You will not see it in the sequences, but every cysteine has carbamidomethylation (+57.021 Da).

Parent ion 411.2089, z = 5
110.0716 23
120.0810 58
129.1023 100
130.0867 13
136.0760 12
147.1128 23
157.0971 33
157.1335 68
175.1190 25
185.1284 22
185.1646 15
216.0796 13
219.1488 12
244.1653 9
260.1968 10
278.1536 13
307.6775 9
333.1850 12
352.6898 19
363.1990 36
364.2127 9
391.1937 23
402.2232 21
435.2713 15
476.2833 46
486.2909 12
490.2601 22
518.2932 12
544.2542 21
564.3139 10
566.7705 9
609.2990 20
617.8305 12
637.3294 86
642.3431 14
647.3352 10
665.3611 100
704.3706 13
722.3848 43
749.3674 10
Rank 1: LCMLYHPDKHRDPELK, 90%
Mods: only the fixed ones | Molecular formula: C90H142N26O25S2 | Theoretical neutral mass: 2051.0081 Da | Explained intensity: 20% | Backbone bonds with an ion: 4 of 15 | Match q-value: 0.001 | Protein's organism: Mus musculus | Measured neutral mass: 2051.008 Da
Labelled peaks:
m/z 110.07: Imm-H
m/z 129.10: y1-H2O
m/z 130.09: y1-NH3
m/z 136.08: Imm-Y
m/z 147.11: y1
m/z 260.20: y2
m/z 486.29: y4
m/z 617.83: y10(2+)
Likely also present: AIFVTDR, charge 2, m/z 411.23; its peaks: y1 175.12, b2 185.13, y3 391.19, y4 490.26, y5 637.33, b6 647.34

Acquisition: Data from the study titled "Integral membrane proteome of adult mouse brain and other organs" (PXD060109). The sample originates from Mus musculus. Recorded for this sample: genotype: wild type; material: kidney; extract: integral membrane fraction (carbonate-extracted); time: adult. The proteins were cleaved with trypsin.